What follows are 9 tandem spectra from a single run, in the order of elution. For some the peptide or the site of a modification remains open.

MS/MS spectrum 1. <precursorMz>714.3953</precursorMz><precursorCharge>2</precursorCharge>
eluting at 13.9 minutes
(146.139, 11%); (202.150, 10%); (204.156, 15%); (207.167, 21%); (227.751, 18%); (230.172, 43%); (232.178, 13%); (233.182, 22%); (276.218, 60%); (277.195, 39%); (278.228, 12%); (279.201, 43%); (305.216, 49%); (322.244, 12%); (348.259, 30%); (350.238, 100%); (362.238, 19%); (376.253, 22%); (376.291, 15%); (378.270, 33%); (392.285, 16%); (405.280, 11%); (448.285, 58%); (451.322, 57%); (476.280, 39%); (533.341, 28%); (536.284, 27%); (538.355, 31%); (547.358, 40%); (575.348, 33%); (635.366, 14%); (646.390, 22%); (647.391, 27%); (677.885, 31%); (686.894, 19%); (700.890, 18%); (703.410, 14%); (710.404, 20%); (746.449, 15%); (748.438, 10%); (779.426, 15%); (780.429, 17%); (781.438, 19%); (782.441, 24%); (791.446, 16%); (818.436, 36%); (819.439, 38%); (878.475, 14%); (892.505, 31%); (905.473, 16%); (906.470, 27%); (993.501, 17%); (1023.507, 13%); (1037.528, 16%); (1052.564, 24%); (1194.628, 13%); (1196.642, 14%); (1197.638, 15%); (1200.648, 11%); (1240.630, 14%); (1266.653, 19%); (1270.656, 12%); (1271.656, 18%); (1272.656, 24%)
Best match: [TMTpro]-AC[Carbamidomethyl]PQTDK[TMTpro]
Match confidence: 80%
Measured neutral mass: 1426.776 Da
Matched peaks:
451.322	y1+
305.216	whole tag
892.505	y5+
348.259	a1+
536.284	b2+
376.253	b1+

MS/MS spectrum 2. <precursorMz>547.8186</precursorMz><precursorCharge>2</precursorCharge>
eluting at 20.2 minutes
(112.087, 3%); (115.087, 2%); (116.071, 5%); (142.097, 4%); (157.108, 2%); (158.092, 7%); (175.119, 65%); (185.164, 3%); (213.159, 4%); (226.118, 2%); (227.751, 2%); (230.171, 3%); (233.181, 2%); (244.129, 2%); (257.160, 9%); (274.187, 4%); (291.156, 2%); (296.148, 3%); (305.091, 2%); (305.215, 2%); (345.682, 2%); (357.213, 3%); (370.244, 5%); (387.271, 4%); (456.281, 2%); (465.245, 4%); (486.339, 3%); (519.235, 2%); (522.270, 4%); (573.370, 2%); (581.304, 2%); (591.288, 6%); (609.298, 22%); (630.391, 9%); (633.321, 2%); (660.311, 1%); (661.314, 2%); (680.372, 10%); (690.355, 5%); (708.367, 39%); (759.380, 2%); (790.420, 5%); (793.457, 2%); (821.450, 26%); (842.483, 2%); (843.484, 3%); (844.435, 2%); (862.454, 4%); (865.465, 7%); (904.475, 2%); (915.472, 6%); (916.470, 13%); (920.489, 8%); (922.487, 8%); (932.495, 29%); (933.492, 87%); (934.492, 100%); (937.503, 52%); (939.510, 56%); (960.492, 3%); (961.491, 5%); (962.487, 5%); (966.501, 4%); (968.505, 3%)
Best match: [TMTpro]-C[Carbamidomethyl]GSVLVR
Match confidence: 99%
Formula: C40[13C]7H84N12[15N]2O13S
Monoisotopic mass: 1093.6239 Da
Measured neutral mass: 1093.623 Da
Residues whose order the peaks leave open: none
Matched peaks:
175.119	y1+
708.367	b4+
821.450	b5+
609.298	b3+
680.372	a4+
630.391	y6+
257.160	y2-NH3+
158.092	y1-NH3+
591.288	b3-H2O+
370.244	y3-NH3+
690.355	b4-H2O+
465.245	b1+
387.271	y3+
274.187	y2+
522.270	b2+
357.213	internal GSVL
112.087	imm. R-NH3
486.339	y4+
581.304	a3+
305.215	whole tag
573.370	y5+
793.457	a5+
226.118	internal GSV-H2O
157.108	y1-H2O+
244.129	internal GSV

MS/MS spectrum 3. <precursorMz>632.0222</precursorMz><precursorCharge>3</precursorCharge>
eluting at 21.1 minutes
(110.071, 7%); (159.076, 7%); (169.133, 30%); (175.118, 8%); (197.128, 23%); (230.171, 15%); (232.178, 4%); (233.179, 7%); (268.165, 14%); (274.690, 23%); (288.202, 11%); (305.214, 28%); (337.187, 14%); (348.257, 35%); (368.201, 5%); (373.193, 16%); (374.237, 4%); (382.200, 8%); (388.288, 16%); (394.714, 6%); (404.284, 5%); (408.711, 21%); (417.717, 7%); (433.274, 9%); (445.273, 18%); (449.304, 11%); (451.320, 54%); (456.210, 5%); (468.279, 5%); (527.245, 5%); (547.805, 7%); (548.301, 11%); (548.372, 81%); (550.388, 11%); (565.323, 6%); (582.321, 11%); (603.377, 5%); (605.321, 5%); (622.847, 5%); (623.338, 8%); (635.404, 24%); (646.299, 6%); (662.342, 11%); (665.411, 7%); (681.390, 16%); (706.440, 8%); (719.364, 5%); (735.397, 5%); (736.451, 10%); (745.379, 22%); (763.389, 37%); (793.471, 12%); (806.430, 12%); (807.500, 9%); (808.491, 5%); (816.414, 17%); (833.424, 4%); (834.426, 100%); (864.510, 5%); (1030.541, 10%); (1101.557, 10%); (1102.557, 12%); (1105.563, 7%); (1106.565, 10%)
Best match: [TMTpro]-QDGGTAPVASASPK[TMTpro]
Match confidence: 99%
Formula: C69[13C]14H138N18[15N]4O27
Monoisotopic mass: 1893.0453 Da
Measured neutral mass: 1893.045 Da
Residues whose order the peaks leave open: P7-V8
Matched peaks:
834.426	b6+
548.372	y2+
451.320	y1+
763.389	b5+
169.133	internal PV-CO
305.214	whole tag
635.404	y3+
274.690	y2++
197.128	internal PV
745.379	b5-H2O+
816.414	b6-H2O+
268.165	internal APV
806.430	a6+
793.471	y5+
662.342	b4+
548.301	b2+
1030.541	b8+
433.274	b1+
706.440	y4+
159.076	internal GT
864.510	y6+
735.397	a5+
605.321	b3+

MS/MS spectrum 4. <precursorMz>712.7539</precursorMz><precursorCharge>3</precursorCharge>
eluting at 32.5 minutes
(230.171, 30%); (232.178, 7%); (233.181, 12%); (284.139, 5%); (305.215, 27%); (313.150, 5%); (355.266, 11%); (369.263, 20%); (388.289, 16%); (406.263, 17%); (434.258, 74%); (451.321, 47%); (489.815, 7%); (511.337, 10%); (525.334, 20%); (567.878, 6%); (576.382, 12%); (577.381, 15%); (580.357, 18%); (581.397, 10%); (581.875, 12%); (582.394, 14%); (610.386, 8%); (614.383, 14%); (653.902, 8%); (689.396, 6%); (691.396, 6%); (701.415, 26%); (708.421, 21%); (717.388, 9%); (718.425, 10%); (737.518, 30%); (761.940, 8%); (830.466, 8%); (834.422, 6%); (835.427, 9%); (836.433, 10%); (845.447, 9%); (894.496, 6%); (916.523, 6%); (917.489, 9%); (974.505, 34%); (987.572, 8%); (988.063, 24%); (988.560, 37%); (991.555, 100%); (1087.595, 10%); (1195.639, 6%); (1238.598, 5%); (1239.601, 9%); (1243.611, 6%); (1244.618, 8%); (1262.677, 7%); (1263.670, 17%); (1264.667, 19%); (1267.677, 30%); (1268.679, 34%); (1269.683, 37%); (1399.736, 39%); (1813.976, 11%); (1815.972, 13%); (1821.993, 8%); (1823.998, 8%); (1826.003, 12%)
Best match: [TMTpro]-K[TMTpro]PSGALGSESYK[TMTpro]
Match confidence: 99%
Formula: C77[13C]21H161N17[15N]6O28
Monoisotopic mass: 2135.2408 Da
Measured neutral mass: 2135.240 Da
Residues whose order the peaks leave open: P2-G4
Matched peaks:
451.321	y1+
1399.736	y11+
974.505	y6+
737.518	b1+
305.215	whole tag
701.415	y3+
369.263	b1++
525.334	b5++
614.383	y2+
581.875	b6++
1087.595	y7+
718.425	b9++
917.489	y5+
761.940	b10++
610.386	b7++
653.902	b8++
830.466	y4+
489.815	b4++
313.150	internal PSGA

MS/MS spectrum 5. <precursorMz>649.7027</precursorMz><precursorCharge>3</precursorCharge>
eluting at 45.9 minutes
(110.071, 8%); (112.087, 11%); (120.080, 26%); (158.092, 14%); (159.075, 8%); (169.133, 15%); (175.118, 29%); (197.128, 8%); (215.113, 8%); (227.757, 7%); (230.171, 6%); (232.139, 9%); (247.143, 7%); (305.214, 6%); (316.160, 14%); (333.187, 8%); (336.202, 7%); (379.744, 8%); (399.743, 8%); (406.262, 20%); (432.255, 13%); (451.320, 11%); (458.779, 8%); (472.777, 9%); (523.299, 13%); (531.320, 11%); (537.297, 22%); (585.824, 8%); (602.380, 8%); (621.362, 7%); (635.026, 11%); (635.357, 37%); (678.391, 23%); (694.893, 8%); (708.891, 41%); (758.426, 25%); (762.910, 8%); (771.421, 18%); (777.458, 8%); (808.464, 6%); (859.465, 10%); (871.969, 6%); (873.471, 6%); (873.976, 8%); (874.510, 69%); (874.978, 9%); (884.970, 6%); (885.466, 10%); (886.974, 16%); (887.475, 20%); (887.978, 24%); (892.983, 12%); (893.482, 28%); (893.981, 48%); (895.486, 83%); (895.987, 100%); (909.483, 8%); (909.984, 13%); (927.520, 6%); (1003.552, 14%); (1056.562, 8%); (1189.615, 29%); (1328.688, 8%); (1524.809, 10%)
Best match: [TMTpro]-TPVRGEEPVFVVTGR
Match confidence: 99%
Formula: C81[13C]7H144N22[15N]2O25
Monoisotopic mass: 1946.0910 Da
Measured neutral mass: 1946.086 Da
Residues whose order the peaks leave open: P2-V3, G5-E6
Matched peaks:
874.510	y8+
708.891	b10++
635.357	b9++
175.118	y1+
1189.615	y11+
120.080	imm. F
758.426	b11++
678.391	y6+
537.297	b7++
406.262	b1+
771.421	y14++
169.133	internal PV-CO
1003.552	y9+
158.092	y1-NH3+
316.160	y3-NH3+
432.255	y4+
112.087	imm. R-NH3
531.320	y5+
1524.809	y14-NH3+
232.139	y2+
472.777	b6++
1056.562	b7-NH3+
197.128	internal PV
159.075	internal TG
1328.688	y12-NH3+
333.187	y3+
399.743	b5-NH3++
585.824	b8++
602.380	b3+
215.113	y2-NH3+
777.458	y7+
762.910	y14-NH3++
379.744	b4++
247.143	internal VF
927.520	b6-NH3+
305.214	whole tag

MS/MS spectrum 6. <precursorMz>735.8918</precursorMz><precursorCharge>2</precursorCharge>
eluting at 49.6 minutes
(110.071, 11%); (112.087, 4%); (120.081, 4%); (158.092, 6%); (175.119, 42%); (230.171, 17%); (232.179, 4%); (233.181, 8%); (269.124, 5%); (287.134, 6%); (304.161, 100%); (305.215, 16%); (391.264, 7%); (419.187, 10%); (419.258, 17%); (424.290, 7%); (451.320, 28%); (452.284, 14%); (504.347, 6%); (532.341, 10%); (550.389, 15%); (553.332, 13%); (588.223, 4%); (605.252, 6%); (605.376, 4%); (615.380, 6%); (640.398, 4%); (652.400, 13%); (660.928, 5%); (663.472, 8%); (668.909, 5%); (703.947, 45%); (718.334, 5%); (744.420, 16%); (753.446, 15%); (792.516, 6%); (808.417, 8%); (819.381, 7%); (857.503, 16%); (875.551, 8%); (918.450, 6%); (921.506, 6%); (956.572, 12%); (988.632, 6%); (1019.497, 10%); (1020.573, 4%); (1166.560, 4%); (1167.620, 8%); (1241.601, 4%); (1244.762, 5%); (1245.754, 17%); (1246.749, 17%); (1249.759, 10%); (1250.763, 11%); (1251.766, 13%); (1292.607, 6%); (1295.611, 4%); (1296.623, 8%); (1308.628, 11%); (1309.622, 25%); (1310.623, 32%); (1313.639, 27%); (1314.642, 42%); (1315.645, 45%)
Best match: [TMTpro]-FTVTIGEDER
Match confidence: 99%
Formula: C58[13C]7H104N14[15N]2O22
Monoisotopic mass: 1469.7687 Da
Measured neutral mass: 1469.769 Da
Residues whose order the peaks leave open: G6-E7
Matched peaks:
304.161	y2+
175.119	y1+
305.215	whole tag
753.446	b4+
452.284	b1+
553.332	b2+
652.400	b3+
1019.497	y9+
419.187	y3+
1167.620	b8+
424.290	a1+
819.381	y7+
605.252	y5+
287.134	y2-NH3+
158.092	y1-NH3+
918.450	y8+
718.334	y6+
120.081	imm. F
588.223	y5-NH3+
112.087	imm. R-NH3

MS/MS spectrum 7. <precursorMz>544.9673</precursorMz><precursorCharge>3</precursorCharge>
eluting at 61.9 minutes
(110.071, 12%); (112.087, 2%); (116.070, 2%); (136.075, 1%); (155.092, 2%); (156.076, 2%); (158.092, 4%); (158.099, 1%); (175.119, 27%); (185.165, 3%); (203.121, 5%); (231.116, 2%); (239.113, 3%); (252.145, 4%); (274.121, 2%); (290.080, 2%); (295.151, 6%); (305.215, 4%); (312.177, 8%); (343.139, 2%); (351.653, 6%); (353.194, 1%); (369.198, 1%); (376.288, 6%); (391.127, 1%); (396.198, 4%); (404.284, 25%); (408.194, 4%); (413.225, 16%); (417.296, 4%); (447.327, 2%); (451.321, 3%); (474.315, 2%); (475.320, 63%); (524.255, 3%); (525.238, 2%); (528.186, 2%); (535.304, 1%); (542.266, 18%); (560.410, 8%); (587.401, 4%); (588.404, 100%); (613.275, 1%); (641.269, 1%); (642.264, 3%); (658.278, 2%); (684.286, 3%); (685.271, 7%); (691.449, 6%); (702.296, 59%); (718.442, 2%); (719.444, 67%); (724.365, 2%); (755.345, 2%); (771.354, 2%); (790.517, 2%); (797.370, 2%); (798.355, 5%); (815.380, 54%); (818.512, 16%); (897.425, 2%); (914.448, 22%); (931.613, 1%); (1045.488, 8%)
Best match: [TMTpro]-VALMVLC[Carbamidomethyl]ETHR
Match confidence: 99%
Formula: C64[13C]7H122N18[15N]2O19S2
Monoisotopic mass: 1631.8812 Da
Measured neutral mass: 1631.880 Da
Residues whose order the peaks leave open: none
Matched peaks:
588.404	b3+
719.444	b4+
475.320	b2+
702.296	y5+
815.380	y6+
175.119	y1+
404.284	b1+
914.448	y7+
542.266	y4+
818.512	b5+
413.225	y3+
110.071	imm. H
560.410	a3+
1045.488	y8+
312.177	y2+
685.271	y5-NH3+
691.449	a4+
295.151	y2-NH3+
376.288	a1+
351.653	y5++
798.355	y6-NH3+
203.121	internal MV-CO
158.092	y1-NH3+
305.215	whole tag
396.198	y3-NH3+
408.194	y6++
239.113	internal TH
684.286	y5-H2O+
524.255	y4-H2O+
447.327	a2+
797.370	y6-H2O+
274.121	internal LC[Carbamidomethyl]
790.517	a5+
290.080	internal C[Carbamidomethyl]E
343.139	y5-NH3++
897.425	y7-NH3+
231.116	internal MV
528.186	internal C[Carbamidomethyl]ETH
525.238	y4-NH3+
112.087	imm. R-NH3
391.127	internal C[Carbamidomethyl]ET

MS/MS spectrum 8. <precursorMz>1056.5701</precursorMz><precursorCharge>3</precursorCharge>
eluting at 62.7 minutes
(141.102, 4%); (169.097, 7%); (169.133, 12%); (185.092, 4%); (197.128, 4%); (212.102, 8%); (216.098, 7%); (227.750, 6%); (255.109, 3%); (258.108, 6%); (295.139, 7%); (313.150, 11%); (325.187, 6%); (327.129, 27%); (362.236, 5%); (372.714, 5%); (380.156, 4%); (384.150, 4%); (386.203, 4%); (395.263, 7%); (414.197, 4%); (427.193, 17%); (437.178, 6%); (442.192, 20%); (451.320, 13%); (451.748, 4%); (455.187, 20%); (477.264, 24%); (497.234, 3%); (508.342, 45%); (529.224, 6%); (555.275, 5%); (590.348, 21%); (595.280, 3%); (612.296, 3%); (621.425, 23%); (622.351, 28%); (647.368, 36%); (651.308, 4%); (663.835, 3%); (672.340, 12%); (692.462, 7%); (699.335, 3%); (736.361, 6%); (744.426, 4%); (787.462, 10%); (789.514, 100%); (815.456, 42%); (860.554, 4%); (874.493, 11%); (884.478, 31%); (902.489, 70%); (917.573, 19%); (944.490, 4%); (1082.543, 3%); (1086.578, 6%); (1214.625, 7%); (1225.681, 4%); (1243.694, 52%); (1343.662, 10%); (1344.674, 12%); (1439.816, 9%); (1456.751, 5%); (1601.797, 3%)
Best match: [TMTpro]-GDLGPASPSQELGSQPVPGGDGAPALGK[TMTpro]
Match confidence: 99%
Formula: C125[13C]14H225N33[15N]4O46
Monoisotopic mass: 3166.6756 Da
Measured neutral mass: 3166.688 Da
Residues whose order the peaks leave open: P8-S9, E11-L12, G13-Q15, P16-V17, P18-D21
Matched peaks:
789.514	y5+
902.489	b7+
1243.694	y11+
508.342	y2+
815.456	b6+
647.368	b4+
884.478	b7-H2O+
622.351	y11++
327.129	internal PGGD
477.264	b2+
621.425	y3+
590.348	b3+
442.192	internal PSQE
455.187	internal PGGDGA
917.573	y7+
451.320	y1+
169.133	internal PV-CO
313.150	internal PSQ
874.493	a7+
787.462	a6+
1439.816	y13+
212.102	internal PGG
692.462	y4+
1214.625	b10+
169.097	internal PA
395.263	y5++
295.139	internal PSQ-H2O
216.098	internal SQ
1086.578	b9+
258.108	internal QE
325.187	internal QPV
1456.751	b12+
555.275	internal PSQEL
362.236	b1+
197.128	internal PV
860.554	y6+
1225.681	y11-H2O+
384.150	internal PGGDG
185.092	internal SP
141.102	internal PA-CO
744.426	b5+
386.203	internal LGSQ
612.296	internal PSQELG

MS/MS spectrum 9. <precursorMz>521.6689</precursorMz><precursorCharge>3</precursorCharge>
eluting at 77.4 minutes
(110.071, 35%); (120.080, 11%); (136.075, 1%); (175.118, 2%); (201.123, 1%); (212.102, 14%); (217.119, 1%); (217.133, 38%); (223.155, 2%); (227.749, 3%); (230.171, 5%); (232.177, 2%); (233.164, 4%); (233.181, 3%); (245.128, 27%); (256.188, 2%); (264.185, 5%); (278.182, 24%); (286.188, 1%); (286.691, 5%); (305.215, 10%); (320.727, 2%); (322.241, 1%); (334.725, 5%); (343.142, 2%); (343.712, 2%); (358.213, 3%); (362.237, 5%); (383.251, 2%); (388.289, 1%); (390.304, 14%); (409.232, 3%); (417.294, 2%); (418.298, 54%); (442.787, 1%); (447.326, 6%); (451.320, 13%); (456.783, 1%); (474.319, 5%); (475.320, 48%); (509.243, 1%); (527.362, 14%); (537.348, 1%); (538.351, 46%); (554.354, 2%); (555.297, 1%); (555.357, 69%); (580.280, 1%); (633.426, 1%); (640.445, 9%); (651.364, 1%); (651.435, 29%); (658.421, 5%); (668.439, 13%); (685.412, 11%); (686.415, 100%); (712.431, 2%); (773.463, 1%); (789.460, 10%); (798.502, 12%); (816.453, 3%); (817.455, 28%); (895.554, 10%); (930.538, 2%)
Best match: [TMTpro]-IHIPFISK[TMTpro]
Match confidence: 99%
Formula: C63[13C]14H125N13[15N]4O16
Monoisotopic mass: 1561.9841 Da
Measured neutral mass: 1561.985 Da
Residues whose order the peaks leave open: none
Matched peaks:
555.357	b2+
418.298	b1+
538.351	y2+
217.133	internal PF-CO
110.071	imm. H
651.435	y3+
245.128	internal PF
278.182	b2++
527.362	a2+
390.304	a1+
451.320	y1+
668.439	b3+
798.502	y4+
120.080	imm. F
305.215	whole tag
895.554	y5+
640.445	a3+
334.725	b3++
358.213	internal IPF
383.251	b4++
201.123	internal IS
456.783	b5++
633.426	y3-H2O+
537.348	b2-H2O+

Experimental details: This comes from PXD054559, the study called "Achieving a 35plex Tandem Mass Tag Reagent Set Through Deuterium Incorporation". The sample was sourced from Homo sapiens. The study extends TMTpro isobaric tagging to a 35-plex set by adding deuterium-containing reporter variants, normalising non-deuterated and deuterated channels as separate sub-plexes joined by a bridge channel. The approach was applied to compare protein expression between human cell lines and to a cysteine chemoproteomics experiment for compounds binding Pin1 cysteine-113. The proteins underwent trypsin digestion. How were the ions fragmented? By HCD.